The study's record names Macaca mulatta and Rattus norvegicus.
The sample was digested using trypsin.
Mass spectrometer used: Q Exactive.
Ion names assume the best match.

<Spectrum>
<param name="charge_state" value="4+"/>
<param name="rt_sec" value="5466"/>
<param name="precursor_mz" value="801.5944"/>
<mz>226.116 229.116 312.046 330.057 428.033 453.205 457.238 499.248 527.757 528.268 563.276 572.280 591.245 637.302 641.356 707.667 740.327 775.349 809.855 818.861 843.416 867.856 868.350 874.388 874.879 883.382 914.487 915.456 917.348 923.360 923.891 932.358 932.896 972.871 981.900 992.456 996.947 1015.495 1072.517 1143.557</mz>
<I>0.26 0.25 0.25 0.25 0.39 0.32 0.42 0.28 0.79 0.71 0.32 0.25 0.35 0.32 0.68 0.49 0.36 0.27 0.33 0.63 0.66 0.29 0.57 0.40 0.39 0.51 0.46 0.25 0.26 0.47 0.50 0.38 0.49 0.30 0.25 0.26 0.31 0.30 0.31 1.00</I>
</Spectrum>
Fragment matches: -
Suggested sequence: unidentified
Neutral mass: 3202.348 Da